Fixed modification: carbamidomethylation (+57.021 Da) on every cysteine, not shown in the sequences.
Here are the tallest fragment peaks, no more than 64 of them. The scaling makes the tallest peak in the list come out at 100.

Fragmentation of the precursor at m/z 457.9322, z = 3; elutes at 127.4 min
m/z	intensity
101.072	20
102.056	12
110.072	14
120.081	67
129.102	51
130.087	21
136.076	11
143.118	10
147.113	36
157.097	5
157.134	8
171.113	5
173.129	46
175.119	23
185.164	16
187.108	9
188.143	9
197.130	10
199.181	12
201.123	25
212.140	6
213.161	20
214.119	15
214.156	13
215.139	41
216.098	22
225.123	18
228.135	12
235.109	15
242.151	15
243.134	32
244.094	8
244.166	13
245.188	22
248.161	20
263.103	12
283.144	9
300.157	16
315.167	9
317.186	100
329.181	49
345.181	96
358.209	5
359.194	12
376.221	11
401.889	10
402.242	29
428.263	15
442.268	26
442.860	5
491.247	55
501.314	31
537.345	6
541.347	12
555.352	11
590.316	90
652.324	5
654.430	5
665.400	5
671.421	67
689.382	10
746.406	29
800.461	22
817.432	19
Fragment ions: 147.113 is y1; 248.161 is y2; 376.221 is y3; 491.247 is y4; 590.316 is y5; 689.382 is y6; 746.406 is y7; 201.123 is b2; 329.181 is b3; 442.268 is b4; 555.352 is b5; 129.102 is y1-H2O; 130.087 is y1-NH3; 358.209 is y3-H2O; 359.194 is y3-NH3; 537.345 is b5-H2O; 665.400 is b7-H2O; 173.129 is a2; 228.135 is internal AGV; 242.151 is internal LAG; 101.072 is immonium Q
Candidate peptides: {"TVQLLAGVVDQTK": "99%"}
Molecular formula: C60H106N16O20; Calculated monoisotopic mass: 1370.7769 Da; Precursor mass error: -1.6 ppm; Intensity explained: 38%; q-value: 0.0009; Precursor neutral mass: 1370.775 Da; Termini: one end was not made by the enzyme; Residues whose order the peaks leave open: T1-V2

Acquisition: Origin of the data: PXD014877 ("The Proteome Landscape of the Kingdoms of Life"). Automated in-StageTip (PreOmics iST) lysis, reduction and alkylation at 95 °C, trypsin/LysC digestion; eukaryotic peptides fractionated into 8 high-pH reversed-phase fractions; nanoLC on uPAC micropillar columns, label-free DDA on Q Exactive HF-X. Sample conditions: organism: Gallus gallus; fraction: high-pH fraction 7. The proteins underwent trypsin digestion. The technique used to fragment the peptides was HCD.